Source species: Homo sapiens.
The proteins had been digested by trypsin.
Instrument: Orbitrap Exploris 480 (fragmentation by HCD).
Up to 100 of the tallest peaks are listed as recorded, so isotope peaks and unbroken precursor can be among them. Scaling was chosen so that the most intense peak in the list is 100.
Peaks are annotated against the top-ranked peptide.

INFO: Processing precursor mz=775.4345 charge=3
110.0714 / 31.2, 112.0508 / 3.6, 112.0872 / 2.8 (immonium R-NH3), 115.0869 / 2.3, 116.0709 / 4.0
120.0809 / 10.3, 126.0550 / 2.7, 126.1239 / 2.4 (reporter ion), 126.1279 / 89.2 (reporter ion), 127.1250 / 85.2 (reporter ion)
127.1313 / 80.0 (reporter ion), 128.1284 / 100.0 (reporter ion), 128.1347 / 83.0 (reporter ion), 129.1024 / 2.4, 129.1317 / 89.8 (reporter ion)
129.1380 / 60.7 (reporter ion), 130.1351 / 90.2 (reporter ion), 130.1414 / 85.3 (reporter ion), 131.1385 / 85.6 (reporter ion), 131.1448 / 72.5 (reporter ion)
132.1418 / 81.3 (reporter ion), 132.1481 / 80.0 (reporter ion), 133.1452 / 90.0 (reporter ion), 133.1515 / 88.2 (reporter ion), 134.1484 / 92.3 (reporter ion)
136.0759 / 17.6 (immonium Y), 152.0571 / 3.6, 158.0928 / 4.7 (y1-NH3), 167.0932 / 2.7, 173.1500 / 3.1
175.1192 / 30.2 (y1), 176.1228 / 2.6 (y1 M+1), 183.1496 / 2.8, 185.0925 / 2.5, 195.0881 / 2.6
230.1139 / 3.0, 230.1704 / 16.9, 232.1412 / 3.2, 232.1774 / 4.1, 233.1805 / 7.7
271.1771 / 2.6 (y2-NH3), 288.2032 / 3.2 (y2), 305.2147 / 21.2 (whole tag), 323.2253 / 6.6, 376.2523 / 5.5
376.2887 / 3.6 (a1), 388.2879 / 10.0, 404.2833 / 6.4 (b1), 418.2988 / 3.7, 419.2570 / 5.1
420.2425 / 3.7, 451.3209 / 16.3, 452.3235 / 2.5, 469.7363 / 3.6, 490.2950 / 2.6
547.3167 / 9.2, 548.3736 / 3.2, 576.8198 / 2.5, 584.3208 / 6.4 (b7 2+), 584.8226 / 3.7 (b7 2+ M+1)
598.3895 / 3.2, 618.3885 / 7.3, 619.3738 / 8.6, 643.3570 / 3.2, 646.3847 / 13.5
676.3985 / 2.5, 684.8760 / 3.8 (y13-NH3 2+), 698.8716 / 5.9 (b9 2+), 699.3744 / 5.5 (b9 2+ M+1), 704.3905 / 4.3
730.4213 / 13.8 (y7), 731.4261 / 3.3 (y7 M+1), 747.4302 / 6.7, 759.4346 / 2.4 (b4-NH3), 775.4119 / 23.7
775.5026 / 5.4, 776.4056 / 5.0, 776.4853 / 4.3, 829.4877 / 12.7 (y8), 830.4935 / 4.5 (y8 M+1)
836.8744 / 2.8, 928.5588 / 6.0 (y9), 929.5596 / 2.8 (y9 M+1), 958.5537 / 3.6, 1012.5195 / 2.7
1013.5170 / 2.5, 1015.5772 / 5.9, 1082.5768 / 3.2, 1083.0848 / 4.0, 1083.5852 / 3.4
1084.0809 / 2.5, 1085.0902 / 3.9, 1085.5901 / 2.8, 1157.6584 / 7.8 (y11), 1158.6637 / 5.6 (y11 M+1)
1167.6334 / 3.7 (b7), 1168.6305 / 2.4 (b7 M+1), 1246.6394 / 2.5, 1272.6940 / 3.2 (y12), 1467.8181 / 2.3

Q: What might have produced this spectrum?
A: (tmtpro)-VRDTYLDTQVVGQTGVIR 0.99

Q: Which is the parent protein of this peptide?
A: Transcription elongation factor SPT5 (SUPT5H, O00267), residues 988 to 1005.

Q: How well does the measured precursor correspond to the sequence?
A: -0.2 ppm, based on a calculated m/z of 775.4346.

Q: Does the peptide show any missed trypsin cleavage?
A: Total missed: 1 (after R2).